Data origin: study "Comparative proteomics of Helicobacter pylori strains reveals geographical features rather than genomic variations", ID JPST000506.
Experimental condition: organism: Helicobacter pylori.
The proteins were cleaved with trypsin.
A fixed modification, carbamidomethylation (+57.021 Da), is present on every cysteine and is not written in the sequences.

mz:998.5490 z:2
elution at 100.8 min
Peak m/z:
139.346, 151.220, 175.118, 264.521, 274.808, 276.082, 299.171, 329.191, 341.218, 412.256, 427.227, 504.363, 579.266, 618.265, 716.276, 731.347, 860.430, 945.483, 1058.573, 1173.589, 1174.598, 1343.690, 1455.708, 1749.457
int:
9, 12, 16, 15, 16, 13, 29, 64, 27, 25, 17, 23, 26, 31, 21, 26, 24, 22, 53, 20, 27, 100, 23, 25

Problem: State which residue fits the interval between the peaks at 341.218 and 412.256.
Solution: The peaks are 71.038 apart, matching alanine (A) with residue mass 71.037.

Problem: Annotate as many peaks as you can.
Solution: y1 +R at 175.118, y3 +PG at 329.191, y5 +CE at 618.265, y6 +I at 731.347, y8 +TI at 945.483, y9 +L at 1058.573, y10 +D at 1173.589, y12 +GL at 1343.690, b3 +ILN at 341.218, b4 +A at 412.256, internal-LNA at 299.171, internal-NALQ at 427.227, y10 13C at 1174.598

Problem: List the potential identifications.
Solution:
1) ILNALQGLDLTIICEPGR (prob. 99%)

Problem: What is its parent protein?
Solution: Diaminopimelate decarboxylase (lysA, B4XMC6, Helicobacter pylori), residues 245 to 262; it is shared, with other genes numbering 3.

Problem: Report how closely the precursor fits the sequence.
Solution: The error is +0.6 ppm, given a calculated m/z of 998.5484.

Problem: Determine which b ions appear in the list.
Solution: b3 and b4.